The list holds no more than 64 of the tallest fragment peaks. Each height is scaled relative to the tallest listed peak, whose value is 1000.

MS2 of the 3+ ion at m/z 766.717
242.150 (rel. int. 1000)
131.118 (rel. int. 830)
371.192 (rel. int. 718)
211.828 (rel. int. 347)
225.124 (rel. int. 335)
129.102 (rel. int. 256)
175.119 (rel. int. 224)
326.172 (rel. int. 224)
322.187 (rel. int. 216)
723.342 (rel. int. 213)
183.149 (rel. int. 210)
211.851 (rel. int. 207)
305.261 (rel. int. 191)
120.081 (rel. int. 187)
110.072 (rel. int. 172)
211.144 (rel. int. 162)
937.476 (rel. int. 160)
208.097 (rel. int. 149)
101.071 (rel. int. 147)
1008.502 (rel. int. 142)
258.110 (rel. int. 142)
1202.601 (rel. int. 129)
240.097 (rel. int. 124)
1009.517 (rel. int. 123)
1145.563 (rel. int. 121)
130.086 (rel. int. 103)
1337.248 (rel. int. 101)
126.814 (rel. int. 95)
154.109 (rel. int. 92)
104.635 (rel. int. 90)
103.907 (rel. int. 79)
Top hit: LQELPLDETGGHATLSQGEFR 0.90
Modified residues: none | Calculated monoisotopic mass: 2297.1288 Da | Source protein: Recombinase RecB (addB, Q0K934) | Measured neutral mass: 2297.129 Da
Peak annotations:
- b2, 242.150
- b3, 371.192
- b2-NH3, 225.124
- y1, 175.119
- int PLD, 326.172
- y2, 322.187
- y6, 723.342
- int LP-CO, 183.149
- imm. F, 120.081
- imm. H, 110.072
- int LP, 211.144
- y8, 937.476
- imm. Q, 101.071
- int QE, 258.110
- y11, 1202.601
- int QE-H2O, 240.097
- y10, 1145.563

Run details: Source species: Cupriavidus necator H16. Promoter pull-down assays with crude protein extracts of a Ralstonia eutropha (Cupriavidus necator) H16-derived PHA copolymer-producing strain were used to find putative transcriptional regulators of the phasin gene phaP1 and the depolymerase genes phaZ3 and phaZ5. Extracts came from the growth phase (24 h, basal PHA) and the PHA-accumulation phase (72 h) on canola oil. The sample: strain: Re2058/pCB113 (derived from H16); material: promoter pull-down eluate from crude protein extract; medium: mineral salts medium with canola oil and urea; treatment: promoter DNA pull-down. Digestion was done with trypsin. Data were collected on Q Exactive HF. Processing: isotope clusters collapsed and converted to charge 1; other peaks left as measured.